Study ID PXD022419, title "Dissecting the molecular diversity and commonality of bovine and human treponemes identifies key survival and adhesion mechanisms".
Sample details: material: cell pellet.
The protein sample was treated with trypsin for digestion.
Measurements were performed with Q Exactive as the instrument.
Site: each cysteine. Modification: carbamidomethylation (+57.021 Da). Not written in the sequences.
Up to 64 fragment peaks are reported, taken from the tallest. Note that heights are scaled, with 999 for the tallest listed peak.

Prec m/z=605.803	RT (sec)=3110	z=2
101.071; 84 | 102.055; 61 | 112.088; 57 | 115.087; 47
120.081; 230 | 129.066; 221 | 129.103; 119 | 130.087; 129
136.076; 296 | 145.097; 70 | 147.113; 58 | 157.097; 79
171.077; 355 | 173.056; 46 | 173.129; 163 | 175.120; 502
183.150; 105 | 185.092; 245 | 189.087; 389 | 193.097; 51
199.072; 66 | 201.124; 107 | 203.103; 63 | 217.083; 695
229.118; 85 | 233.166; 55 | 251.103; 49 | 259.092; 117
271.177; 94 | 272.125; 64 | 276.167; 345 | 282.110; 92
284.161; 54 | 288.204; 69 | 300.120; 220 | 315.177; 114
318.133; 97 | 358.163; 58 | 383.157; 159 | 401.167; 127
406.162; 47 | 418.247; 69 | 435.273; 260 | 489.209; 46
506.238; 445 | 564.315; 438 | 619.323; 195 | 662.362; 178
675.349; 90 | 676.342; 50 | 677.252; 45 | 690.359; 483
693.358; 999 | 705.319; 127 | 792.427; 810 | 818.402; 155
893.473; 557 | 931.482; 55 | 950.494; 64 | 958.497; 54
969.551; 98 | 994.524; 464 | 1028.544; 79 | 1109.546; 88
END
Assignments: {"175.120": "y1", "288.204": "y2", "435.273": "y3", "564.315": "y4", "693.358": "y5", "792.427": "y6", "893.473": "y7", "994.524": "y8", "1109.546": "y9", "217.083": "b2", "318.133": "b3", "271.177": "y2-NH3", "418.247": "y3-NH3", "675.349": "y5-H2O", "199.072": "b2-H2O", "300.120": "b3-H2O", "401.167": "b4-H2O", "189.087": "a2", "173.129": "int. TV-CO", "185.092": "int. TT-H2O", "201.124": "int. TV", "203.103": "int. TT", "229.118": "int. VE", "259.092": "int. EE", "358.163": "int. VEE", "406.162": "int. EEF", "102.055": "Imm-E", "112.088": "Imm-R-NH3", "120.081": "Imm-F"}
Rank 1: TDTTVEEFLR
Confidence: 99%
Modifications: none | Molecular formula: C52H83N13O20 | Intensity explained: 61% | Cleavages seen: 9 of 9 | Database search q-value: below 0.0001 | Stretches of unproven order: none
Probable co-eluting peptide: RSFDIAPPILAENDTR/3 at m/z 605.66, with y2 276.167, b4 506.238, b5 619.323, b6 690.359, y6 705.319, y7 818.402, y8 931.482, y9 1028.544